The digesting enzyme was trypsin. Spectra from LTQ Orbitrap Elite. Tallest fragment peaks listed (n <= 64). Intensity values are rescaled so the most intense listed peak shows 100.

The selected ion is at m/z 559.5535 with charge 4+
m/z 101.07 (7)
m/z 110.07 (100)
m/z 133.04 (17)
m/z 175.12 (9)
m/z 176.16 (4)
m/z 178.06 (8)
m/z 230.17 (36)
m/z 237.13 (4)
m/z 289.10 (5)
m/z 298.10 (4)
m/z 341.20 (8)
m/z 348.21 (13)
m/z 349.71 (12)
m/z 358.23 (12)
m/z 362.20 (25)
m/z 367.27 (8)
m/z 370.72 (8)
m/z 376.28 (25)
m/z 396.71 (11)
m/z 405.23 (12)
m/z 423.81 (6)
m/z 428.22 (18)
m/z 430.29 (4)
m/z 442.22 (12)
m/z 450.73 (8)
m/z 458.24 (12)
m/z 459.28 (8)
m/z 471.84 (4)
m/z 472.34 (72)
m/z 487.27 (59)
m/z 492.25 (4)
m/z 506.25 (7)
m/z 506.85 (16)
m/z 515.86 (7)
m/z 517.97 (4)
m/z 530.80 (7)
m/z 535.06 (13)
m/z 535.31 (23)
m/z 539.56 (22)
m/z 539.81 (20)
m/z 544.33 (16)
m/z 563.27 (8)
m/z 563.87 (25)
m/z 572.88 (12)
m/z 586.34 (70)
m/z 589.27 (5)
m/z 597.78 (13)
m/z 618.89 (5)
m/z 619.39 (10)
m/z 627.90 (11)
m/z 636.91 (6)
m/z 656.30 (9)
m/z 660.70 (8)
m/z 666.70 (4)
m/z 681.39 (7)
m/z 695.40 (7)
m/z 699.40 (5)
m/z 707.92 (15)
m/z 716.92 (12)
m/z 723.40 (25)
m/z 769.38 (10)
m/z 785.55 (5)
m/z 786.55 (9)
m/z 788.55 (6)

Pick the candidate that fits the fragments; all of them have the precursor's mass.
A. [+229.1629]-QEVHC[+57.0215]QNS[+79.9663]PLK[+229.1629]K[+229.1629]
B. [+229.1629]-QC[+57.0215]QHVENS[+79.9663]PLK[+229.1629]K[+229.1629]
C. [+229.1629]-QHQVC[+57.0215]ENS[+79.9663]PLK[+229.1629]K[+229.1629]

[+229.1629]-QEVHC[+57.0215]QNS[+79.9663]PLK[+229.1629]K[+229.1629], candidate A. Matched b and y ion counts: 12 for A, 7 for B and 7 for C.

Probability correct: 0.99
Fragment ions:
- 101.07: imm Q
- 110.07: imm H
- 133.04: imm C(cam)
- 230.17: whole tag
- 237.13: int VH
- 289.10: int C[+57.0215]Q
- 298.10: int HC[+57.0215]
- 358.23: b1
- 362.20: b4 2+
- 367.27: y2 2+
- 376.28: y1
- 423.81: y3 2+
- 442.22: b5 2+
- 459.28: a2
- 472.34: y4 2+
- 487.27: b2
- 506.25: b6 2+
- 506.85: y5-H3PO4 2+
- 535.06: parent-H3PO4 4+
- 535.31: parent-H3PO4 4+ isotope
- 563.27: b7 2+
- 563.87: y6-H3PO4 2+
- 586.34: b3
- 597.78: b8-H3PO4 2+
- 627.90: y7-H3PO4 2+
- 695.40: a4
- 707.92: y8-H3PO4 2+
- 723.40: b4